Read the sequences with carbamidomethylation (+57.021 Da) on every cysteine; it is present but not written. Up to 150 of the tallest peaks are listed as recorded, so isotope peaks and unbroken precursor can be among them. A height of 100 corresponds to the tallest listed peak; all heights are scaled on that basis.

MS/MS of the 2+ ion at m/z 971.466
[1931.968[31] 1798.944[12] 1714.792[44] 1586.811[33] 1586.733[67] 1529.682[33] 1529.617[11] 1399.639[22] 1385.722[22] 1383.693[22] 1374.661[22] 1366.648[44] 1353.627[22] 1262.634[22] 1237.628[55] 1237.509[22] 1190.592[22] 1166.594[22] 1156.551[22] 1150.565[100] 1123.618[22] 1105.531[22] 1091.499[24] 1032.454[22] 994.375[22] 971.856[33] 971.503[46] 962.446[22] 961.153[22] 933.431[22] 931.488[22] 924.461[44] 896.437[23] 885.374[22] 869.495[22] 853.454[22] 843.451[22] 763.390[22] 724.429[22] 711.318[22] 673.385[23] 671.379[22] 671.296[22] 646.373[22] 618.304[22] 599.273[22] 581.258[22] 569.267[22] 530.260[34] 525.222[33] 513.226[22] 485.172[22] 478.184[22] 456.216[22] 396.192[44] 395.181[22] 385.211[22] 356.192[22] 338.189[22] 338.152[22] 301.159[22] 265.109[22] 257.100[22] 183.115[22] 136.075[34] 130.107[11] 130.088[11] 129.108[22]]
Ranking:
  QVQGYESPEFMNLFPR, probability 0.90
Elemental formula: C88H128N22O26S
Calculated monoisotopic mass: 1940.9091 Da
Intensity explained: 26%
Bonds covered: 7 of 15
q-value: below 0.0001
Measured neutral mass: 1940.917 Da
Order not fixed by the main ion series: Q1-V2, E6-S7, P8-E9, F10-M11, N12-R16
Annotation: 646.37 [y5], 924.46 [y7], 1150.57 [y9], 1366.65 [y11], 1529.68 [y12], 1586.73 [y13], 1714.79 [y14], 356.19 [b3], 396.19 [b4-NH3], 962.45 [prec-H2O²⁺], 136.08 [Imm-Y]

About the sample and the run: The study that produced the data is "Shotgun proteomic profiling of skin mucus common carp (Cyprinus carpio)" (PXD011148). Organism of origin: Cyprinus carpio. Conditions of this sample: material: skin mucus; treatment: Ichthyophthirius multifiliis exposure by cohabitation; time: 9 days post-exposure; group: exposed 9 days. Proteolysis was carried out with trypsin. MS used: TripleTOF 5600.